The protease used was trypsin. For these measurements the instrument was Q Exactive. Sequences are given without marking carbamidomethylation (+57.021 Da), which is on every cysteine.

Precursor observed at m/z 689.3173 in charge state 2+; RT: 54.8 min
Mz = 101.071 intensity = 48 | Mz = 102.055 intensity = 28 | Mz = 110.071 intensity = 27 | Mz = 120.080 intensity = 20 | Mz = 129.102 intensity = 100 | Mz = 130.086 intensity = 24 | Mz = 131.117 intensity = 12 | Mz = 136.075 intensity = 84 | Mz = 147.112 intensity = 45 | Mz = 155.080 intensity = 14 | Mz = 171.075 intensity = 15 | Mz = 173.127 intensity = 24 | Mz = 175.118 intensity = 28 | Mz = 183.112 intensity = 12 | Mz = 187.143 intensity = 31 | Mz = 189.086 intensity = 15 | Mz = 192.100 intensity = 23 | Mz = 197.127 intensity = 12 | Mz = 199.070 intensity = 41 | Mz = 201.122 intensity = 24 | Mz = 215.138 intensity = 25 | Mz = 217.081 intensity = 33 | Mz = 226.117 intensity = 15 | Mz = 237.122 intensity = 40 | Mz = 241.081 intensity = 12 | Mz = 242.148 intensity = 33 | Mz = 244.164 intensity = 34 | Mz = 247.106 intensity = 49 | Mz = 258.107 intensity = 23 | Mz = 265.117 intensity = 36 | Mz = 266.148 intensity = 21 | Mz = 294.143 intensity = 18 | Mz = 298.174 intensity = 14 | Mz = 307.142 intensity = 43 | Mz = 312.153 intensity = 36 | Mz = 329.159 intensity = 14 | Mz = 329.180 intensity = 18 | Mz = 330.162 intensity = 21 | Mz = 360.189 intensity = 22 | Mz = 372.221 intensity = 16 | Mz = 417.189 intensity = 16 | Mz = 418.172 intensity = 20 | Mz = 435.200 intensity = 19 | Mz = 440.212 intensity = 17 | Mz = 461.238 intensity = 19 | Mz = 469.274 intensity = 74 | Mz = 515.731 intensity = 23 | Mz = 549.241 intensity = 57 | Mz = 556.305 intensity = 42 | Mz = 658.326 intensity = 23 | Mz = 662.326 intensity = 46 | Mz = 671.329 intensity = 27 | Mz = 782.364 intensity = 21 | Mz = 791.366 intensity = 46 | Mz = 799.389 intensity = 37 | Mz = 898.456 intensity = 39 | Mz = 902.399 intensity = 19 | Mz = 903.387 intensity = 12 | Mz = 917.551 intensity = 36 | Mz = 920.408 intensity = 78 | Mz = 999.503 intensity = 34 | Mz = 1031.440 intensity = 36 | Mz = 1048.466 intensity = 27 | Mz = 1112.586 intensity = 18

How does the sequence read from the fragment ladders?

Charge 2+ and m/z 689.3173 put the neutral mass of the precursor at 1376.620 Da.

Reading from the C-terminal end, the y series starts at water plus a proton (19.018):
y1 147.112: +128.094 = K
y2 307.142: +160.030 = C(+57.02)
y3 435.200: +128.058 = Q
y4 549.241: +114.041 = N
y5 662.326: +113.085 = L/I
y6 791.366: +129.040 = E
y7 920.408: +129.042 = E
y8 1048.466: +128.058 = Q
Between the last y ion and the whole peptide (MH+): 329.16 = residues left unassigned

The b-ion series, read from the N-terminus, with a start of 1.007 (one proton):
b2 217.081: +216.074 = tentatively D + T, or E + S, order unknown
b3 330.162: +113.081 = L/I

What the steps support is {216.074}LQEELNQCK; they leave the rest open. L = Leu or Ile.

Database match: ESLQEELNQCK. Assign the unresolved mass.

ES weighs 216.075, for the gap of 216.074.
Its calculated mass is 1376.624 Da, and the precursor gives 1376.620.

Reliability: 99%
What each peak is: 147.11 y1, 307.14 y2, 435.20 y3, 549.24 y4, 662.33 y5, 791.37 y6, 920.41 y7, 1048.47 y8, 217.08 b2, 330.16 b3, 129.10 y1-H2O, 130.09 y1-NH3, 417.19 y3-H2O, 418.17 y3-NH3, 902.40 y7-H2O, 903.39 y7-NH3, 1031.44 y8-NH3, 515.73 y8-H2O²⁺, 199.07 b2-H2O, 312.15 b3-H2O, 440.21 b4-H2O, 102.06 a1, 189.09 a2, 329.18 SLQ internal, 101.07 imm. Q
Another precursor seems to contribute: YTLTVQDSPPGAK (2+), giving 265.12 b2, 372.22 y4, 469.27 y5, 556.31 y6, 671.33 y7, 799.39 y8, 898.46 y9, 999.50 y10, 1112.59 y11